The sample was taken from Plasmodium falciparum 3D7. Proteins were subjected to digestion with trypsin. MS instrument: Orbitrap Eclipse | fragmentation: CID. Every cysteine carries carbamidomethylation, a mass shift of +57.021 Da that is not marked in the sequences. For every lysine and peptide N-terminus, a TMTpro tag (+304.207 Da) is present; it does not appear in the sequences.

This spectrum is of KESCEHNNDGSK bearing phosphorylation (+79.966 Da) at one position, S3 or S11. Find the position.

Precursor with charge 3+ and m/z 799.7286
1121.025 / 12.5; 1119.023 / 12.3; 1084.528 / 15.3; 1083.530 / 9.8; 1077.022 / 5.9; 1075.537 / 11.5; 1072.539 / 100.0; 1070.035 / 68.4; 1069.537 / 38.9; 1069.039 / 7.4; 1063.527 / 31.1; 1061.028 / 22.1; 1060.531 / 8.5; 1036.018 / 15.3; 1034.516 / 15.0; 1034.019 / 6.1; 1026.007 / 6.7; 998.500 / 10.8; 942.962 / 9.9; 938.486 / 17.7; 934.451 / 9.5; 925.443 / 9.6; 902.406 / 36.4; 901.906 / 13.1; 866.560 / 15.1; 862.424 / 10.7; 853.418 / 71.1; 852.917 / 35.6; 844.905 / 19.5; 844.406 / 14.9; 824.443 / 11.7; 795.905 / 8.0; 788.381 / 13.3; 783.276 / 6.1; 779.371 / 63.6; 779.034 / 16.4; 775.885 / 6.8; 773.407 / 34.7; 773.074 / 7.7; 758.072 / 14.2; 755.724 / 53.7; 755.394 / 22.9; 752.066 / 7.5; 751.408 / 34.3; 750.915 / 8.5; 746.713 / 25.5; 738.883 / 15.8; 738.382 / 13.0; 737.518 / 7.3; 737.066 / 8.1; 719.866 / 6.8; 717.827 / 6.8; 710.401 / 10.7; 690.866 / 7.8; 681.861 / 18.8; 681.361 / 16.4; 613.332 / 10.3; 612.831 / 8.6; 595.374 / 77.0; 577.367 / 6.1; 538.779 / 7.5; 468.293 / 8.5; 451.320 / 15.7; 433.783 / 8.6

With the modification at S3, the peptide reads KES[Phospho]CEHNNDGSK. S3 fits y3 at 595.374, b9++ at 901.906 and y6 at 938.486; the alternative, S11, fails to.

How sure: 0.99
Assignments: 433.78 is b2++; 451.32 is y1; 468.29 is b3-H3PO4++; 577.37 is y3-H2O; 595.37 is y3; 612.83 is b5-H3PO4++; 613.33 is b5-H3PO4++ iso1; 681.36 is b6-H3PO4++; 681.86 is b6-H3PO4++ iso1; 710.40 is y4; 737.52 is b1; 738.38 is b7-H3PO4++; 738.88 is b7-H3PO4++ iso1; 824.44 is y5; 852.92 is b9-H3PO4++; 853.42 is b9-H3PO4++ iso1; 866.56 is b2; 901.91 is b9++; 938.49 is y6; 1075.54 is y7